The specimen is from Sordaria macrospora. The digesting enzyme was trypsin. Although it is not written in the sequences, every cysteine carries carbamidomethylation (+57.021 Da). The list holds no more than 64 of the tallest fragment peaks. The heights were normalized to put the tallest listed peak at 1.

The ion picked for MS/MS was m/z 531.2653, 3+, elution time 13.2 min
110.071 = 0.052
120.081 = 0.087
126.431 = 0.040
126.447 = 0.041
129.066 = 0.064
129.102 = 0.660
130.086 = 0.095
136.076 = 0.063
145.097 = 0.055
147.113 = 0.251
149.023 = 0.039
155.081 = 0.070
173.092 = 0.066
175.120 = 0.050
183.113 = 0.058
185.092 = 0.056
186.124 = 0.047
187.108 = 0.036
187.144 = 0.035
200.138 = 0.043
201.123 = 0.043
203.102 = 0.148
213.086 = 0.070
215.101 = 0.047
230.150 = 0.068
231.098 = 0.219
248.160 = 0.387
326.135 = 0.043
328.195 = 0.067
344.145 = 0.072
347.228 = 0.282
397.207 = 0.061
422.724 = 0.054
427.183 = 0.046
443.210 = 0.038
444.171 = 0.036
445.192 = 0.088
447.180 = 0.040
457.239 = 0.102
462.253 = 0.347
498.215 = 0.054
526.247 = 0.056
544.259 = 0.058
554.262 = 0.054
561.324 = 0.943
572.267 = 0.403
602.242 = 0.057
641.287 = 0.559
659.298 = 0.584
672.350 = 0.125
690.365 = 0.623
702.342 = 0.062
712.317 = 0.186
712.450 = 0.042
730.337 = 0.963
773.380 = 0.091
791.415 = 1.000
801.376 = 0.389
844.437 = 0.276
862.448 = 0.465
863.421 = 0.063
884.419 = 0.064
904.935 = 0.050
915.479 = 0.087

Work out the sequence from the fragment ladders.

Precursor: m/z 531.2653; charge: 3+; neutral mass: 1590.774 Da.

y ladder as read from the C-terminus, with water plus a proton (19.018) as the base:
y1 147.113: +128.095 = K
y2 248.160: +101.047 = T
y3 347.228: +99.068 = V
y4 462.253: +115.025 = D
y5 561.324: +99.071 = V
y6 690.365: +129.041 = E
y7 791.415: +101.050 = T
y8 862.448: +71.033 = A
Subtract the last y ion from the whole peptide (MH+): 729.33 = an unresolved gap

The b ladder begins at 1.007 (a proton) and is read from the N-terminus:
b2 200.138: +199.131 = perhaps A + K (order unknown)
b 328.195: +128.057 = perhaps Q, or A + G (order unknown)
b 457.239: +129.044 = E
b 572.267: +115.028 = D
b 659.298: +87.031 = S
b 730.337: +71.039 = A
b 801.376: +71.039 = A

So far the sequence reads <199.131><128.057>EDSAATEVDVTK, with masses in place of the unread parts.

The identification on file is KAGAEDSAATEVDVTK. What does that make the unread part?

Gap 199.131 -> KA (199.132)
Gap 128.057 -> GA (128.059)
The peptide's calculated mass is 1590.774 Da.

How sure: 0.99
Assignments: 147.113: y1; 248.160: y2; 347.228: y3; 462.253: y4; 561.324: y5; 690.365: y6; 791.415: y7; 862.448: y8; 200.138: b2; 328.195: b4; 457.239: b5; 572.267: b6; 659.298: b7; 730.337: b8; 801.376: b9; 129.102: y1-H2O; 130.086: y1-NH3; 230.150: y2-H2O; 672.350: y6-H2O; 844.437: y8-H2O; 422.724: y8-H2O 2+; 915.479: y9-H2O; 183.113: b2-NH3; 120.081: b3-H2O 2+; 554.262: b6-H2O; 641.287: b7-H2O; 712.317: b8-H2O; 884.419: b10-H2O; 702.342: a8; 773.380: a9; 129.066: int. AG; 145.097: int. AT-CO; 155.081: int. AT-H2O; 173.092: int. AT; 187.108: int. VD-CO; 201.123: int. VT; 203.102: int. TE-CO; 213.086: int. TE-H2O; 215.101: int. VD; 231.098: int. TE; 326.135: int. EVD-H2O; 344.145: int. EVD; 443.210: int. EVDV; 445.192: int. TEVD